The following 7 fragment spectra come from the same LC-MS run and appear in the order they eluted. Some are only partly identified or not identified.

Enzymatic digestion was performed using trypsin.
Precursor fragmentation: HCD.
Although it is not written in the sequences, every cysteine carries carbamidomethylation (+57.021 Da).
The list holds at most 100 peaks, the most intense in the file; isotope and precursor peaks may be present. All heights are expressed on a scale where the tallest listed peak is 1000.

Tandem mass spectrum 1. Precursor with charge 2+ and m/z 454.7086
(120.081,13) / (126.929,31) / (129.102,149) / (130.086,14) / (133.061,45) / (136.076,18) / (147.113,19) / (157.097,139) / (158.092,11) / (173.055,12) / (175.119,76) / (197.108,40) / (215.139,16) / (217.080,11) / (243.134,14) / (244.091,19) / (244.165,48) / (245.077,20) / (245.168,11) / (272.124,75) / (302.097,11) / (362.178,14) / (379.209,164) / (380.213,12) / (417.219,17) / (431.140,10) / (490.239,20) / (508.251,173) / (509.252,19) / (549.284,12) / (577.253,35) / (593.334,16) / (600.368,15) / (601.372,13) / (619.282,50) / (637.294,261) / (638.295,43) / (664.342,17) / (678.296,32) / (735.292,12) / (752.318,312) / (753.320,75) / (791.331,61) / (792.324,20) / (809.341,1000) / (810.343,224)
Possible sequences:
#1 VGDEEGFR: near certain, 99%
Calculated monoisotopic mass: 907.4036 Da
Intensity explained: 87%
Peak annotations:
imm F	120.081
a2	129.102
b2	157.097
y1-NH3	158.092
GD internal	173.055
y1	175.119
DE-CO internal	217.080
DE internal	245.077
b3	272.124
GDE internal	302.097
y3-NH3	362.178
y3	379.209
y3 iso1	380.213
GDEE internal	431.140
y4-H2O	490.239
y4	508.251
y4 iso1	509.252
y5-H2O	619.282
y5	637.294
y5 iso1	638.295
y6-NH3	735.292
y6	752.318
y6 iso1	753.320
y7-H2O	791.331
y7	809.341
y7 iso1	810.343

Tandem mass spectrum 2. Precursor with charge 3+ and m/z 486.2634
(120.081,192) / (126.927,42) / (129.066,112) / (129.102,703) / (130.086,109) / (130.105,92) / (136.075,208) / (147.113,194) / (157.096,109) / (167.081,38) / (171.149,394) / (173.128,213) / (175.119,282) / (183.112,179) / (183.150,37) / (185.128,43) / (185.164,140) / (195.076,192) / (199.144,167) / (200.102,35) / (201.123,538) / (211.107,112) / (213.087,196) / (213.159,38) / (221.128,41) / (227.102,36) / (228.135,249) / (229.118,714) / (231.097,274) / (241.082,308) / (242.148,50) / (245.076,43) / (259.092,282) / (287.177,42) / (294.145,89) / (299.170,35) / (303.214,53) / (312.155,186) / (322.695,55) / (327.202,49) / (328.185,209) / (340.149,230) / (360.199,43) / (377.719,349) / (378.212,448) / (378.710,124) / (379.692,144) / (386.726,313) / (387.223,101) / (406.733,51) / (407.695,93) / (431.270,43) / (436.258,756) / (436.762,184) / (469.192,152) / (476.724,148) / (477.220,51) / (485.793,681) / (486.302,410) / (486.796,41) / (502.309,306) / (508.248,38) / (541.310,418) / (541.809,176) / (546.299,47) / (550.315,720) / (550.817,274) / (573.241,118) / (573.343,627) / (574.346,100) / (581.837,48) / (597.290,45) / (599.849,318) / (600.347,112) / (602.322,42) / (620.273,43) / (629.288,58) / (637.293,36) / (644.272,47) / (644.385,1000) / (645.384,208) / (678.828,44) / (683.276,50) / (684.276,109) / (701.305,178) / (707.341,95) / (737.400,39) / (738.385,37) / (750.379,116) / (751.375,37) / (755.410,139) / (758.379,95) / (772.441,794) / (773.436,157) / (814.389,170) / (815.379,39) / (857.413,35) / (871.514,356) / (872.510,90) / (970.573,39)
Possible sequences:
#1 EEVEVVQAAAQKR: near certain, 99%
Calculated monoisotopic mass: 1455.7682 Da
Intensity explained: 62%
Peak annotations:
VV-CO internal	171.149
y1	175.119
VV internal	199.144
QA internal	200.102
EV-CO internal	201.123
EV-H2O internal	211.107
VQ internal	228.135
EV internal	229.118
a2	231.097
b2-H2O	241.082
b2	259.092
y5 2+	287.177
VQA internal	299.170
y2	303.214
y6 2+	322.695
VVQ internal	327.202
VEV internal	328.185
b3-H2O	340.149
y7-NH3 2+	378.212
y7-NH3 2+ iso1	378.710
y7 2+	386.726
y3	431.270
y8 2+	436.258
y8 2+ iso1	436.762
b4-H2O	469.192
y4	502.309
y10-H2O 2+	541.310
y10-H2O 2+ iso1	541.809
y10 2+	550.315
y10 2+ iso1	550.817
y5	573.343
y5 iso1	574.346
y11 2+	599.849
y11 2+ iso1	600.347
y6	644.385
y6 iso1	645.384
y7-NH3	755.410
y7	772.441
y8	871.514
y9	970.573

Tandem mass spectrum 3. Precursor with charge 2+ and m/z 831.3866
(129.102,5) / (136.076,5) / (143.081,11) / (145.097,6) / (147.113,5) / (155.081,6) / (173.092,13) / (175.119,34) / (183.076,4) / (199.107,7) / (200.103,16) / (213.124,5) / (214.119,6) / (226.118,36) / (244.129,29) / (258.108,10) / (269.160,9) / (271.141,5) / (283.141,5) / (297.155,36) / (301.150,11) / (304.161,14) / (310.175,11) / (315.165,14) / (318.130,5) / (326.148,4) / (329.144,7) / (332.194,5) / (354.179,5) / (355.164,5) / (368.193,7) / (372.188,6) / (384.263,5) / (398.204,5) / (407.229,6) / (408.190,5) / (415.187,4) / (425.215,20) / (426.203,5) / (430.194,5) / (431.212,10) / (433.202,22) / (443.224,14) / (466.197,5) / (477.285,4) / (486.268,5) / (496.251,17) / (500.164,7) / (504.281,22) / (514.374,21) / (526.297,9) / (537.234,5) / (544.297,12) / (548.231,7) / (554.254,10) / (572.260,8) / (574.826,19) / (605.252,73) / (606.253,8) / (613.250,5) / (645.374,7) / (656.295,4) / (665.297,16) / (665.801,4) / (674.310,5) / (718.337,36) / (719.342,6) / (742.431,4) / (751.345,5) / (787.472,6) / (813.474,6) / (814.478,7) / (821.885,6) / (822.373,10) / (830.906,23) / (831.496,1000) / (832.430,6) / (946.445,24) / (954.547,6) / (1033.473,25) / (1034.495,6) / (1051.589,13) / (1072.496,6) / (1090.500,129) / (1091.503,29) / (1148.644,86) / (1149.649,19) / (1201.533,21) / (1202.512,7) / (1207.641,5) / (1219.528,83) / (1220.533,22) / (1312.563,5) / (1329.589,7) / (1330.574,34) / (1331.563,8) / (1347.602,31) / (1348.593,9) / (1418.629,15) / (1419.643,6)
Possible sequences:
#1 AATAQEGSDLLGDEER: near certain, 99%
Calculated monoisotopic mass: 1660.7540 Da
Intensity explained: 39%
Peak annotations:
b2	143.081
AT-CO internal	145.097
AT-H2O internal	155.081
AT internal	173.092
y1	175.119
AQ internal	200.103
b3-H2O	226.118
b3	244.129
QE internal	258.108
TAQ-H2O internal	283.141
b4-H2O	297.155
TAQ internal	301.150
y2	304.161
b4	315.165
AQE internal	329.144
ATAQ internal	372.188
y3-H2O	415.187
b5-H2O	425.215
b5-NH3	426.203
TAQE internal	430.194
y3	433.202
b5	443.224
y10-NH3 2+	537.234
y4	548.231
b6-H2O	554.254
b6	572.260
y5	605.252
y5 iso1	606.253
y12-H2O 2+	665.297
y12-H2O 2+ iso1	665.801
y12 2+	674.310
y6	718.337
y6 iso1	719.342
y14-H2O 2+	751.345
p-H2O 2+	822.373
y8	946.445
y9	1033.473
y10-H2O	1072.496
y10	1090.500
y10 iso1	1091.503
y11-H2O	1201.533
y11-NH3	1202.512
y11	1219.528
y11 iso1	1220.533
y12-H2O	1329.589
y12-NH3	1330.574
y12	1347.602
y13	1418.629
y13 iso1	1419.643

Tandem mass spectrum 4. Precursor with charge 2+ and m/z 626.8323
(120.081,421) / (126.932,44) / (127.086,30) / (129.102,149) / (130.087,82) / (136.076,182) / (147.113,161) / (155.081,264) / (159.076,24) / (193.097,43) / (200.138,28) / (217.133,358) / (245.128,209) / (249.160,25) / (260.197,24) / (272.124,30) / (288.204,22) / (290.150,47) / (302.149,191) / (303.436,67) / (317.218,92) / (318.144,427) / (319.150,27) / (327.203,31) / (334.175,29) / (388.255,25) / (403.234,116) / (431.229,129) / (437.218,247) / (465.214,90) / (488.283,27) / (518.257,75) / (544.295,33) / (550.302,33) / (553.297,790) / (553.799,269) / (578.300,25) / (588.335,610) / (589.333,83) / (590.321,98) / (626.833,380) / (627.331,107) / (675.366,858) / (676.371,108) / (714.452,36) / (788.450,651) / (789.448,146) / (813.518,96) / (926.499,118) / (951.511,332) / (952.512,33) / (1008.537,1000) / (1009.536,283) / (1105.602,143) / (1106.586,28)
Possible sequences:
#1 FPGYLSP(ox)SAGLK: likely, 75%
Peak annotations:
imm F	120.081
PG-CO internal	127.086
y1-H2O	129.102
y1-NH3	130.087
imm Y	136.076
y1	147.113
PG internal	155.081
SA internal	159.076
a2	217.133
b2	245.128
y2	260.197
P(ox)SA internal	272.124
b3	302.149
y3	317.218
PGY internal	318.144
PGY internal iso1	319.150
GYL internal	334.175
y4	388.255
PGYL internal	431.229
a4	437.218
b4	465.214
PGYLS internal	518.257
y11-H2O 2+	544.295
a5	550.302
y11 2+	553.297
y11 2+ iso1	553.799
b5	578.300
y6	588.335
y6 iso1	589.333
p 2+	626.833
p 2+ iso1	627.331
y7	675.366
y7 iso1	676.371
y8	788.450
y8 iso1	789.448
y9	951.511
y9 iso1	952.512
y10	1008.537
y10 iso1	1009.536

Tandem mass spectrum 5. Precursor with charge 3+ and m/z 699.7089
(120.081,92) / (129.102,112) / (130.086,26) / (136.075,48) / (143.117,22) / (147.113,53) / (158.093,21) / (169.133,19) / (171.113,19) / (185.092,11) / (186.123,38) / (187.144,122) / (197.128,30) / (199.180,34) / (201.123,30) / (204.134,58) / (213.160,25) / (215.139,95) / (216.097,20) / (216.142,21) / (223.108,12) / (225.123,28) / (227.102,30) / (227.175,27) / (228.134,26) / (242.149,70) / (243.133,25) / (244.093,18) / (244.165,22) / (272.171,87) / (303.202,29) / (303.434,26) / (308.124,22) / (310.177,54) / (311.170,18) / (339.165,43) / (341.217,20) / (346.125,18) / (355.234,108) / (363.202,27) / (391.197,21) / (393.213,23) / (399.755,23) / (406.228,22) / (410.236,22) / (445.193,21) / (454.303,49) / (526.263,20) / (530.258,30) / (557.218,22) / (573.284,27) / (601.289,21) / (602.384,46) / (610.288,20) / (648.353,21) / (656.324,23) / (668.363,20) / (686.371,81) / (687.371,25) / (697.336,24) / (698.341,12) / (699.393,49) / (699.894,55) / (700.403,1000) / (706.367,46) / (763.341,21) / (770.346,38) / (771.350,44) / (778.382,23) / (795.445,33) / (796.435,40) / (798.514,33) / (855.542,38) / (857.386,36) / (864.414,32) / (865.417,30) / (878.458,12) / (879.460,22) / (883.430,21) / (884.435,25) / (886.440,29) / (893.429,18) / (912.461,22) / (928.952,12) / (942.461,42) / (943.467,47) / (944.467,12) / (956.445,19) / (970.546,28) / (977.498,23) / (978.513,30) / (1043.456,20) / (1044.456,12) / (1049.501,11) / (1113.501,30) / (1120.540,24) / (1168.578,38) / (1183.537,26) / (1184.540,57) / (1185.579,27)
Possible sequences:
#1 IKSEEVPETNDGPVTVVVGK: very likely, 90%
Calculated monoisotopic mass: 2096.1001 Da
Intensity explained: 16%
Peak annotations:
y1-H2O	129.102
y1-NH3	130.086
y1	147.113
y2-H2O	186.123
y2	204.134
y3	303.202
y8 2+	399.755
y6	602.384
b6-H2O	668.363
b6	686.371
b6 iso1	687.371
y14 2+	706.367
y8	798.514
y9	855.542
b8	912.461
y10	970.546

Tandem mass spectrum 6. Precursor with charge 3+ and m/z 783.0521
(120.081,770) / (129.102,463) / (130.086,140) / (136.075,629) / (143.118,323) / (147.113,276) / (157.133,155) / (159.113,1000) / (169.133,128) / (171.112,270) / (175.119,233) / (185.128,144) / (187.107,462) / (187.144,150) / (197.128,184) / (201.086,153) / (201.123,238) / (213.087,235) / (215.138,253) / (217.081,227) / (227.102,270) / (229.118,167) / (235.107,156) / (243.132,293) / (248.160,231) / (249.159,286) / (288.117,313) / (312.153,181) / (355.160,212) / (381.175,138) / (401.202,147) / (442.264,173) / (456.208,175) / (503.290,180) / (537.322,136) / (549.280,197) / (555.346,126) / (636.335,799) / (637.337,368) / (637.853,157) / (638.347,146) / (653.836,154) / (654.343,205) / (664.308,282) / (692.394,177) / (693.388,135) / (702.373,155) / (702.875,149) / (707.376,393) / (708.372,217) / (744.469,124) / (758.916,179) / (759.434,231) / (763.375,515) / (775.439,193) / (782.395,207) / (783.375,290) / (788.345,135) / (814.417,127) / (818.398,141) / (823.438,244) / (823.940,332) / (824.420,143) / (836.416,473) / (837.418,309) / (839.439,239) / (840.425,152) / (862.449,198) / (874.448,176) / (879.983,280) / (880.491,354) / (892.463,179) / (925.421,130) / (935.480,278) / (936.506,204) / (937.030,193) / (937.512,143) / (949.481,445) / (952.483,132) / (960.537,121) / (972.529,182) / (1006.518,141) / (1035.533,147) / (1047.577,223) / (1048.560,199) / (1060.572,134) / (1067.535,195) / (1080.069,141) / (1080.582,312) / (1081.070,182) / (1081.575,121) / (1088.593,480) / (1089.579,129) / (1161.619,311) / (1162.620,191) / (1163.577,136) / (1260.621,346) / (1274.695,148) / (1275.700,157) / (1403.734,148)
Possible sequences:
#1 GITDLDFYIGDEAVEAPGYATK selected as M+2: very likely, 90%
Calculated monoisotopic mass: 2344.1111 Da
Intensity explained: 27%
Peak annotations:
imm F	120.081
y1-H2O	129.102
y1-NH3	130.086
imm Y	136.075
a2	143.118
y1	147.113
b2	171.112
y2	248.160
EAPG internal	355.160
y6	636.335
y6 iso1	637.337
y6 iso2	638.347
y7	707.376
y8-H2O	818.398
y8	836.416
y8 iso1	837.418
b8	925.421
y9	935.480
y10	1006.518

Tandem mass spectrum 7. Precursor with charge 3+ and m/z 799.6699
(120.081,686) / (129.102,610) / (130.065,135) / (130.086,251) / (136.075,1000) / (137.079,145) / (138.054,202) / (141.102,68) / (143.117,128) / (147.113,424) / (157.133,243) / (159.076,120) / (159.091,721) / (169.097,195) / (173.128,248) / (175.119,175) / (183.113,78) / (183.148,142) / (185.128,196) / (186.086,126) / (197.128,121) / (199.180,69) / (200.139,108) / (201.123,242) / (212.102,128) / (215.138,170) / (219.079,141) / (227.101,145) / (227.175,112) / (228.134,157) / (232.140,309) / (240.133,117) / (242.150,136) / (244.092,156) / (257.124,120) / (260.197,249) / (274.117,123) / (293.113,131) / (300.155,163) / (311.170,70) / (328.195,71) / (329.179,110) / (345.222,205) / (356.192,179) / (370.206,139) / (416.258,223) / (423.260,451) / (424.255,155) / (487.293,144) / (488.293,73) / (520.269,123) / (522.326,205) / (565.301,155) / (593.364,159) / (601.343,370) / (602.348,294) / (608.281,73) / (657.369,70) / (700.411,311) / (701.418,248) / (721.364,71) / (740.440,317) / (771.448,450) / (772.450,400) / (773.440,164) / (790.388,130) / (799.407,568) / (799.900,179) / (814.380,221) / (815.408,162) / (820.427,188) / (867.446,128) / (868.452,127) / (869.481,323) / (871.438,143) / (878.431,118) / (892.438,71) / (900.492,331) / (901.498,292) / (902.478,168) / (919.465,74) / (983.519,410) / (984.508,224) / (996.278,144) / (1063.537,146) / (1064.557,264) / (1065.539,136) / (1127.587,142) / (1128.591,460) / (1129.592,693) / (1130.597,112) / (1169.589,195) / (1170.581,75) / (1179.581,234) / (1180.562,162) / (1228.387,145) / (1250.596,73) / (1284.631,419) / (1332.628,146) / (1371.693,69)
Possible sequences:
#1 AM(ox)DM(diox)DEDGTVDWNEFAVYLK: likely, 80%
Peak annotations:
imm F	120.081
y1-H2O	129.102
y1-NH3	130.086
imm Y	136.075
imm Y iso1	137.079
y1	147.113
imm W	159.091
b2	219.079
y2	260.197
y3	423.260
y4	522.326
y5	593.364
y6	740.440
y7	869.481
y8	983.519
b9-H2O	996.278
y9	1169.589
b11	1228.387
y10	1284.631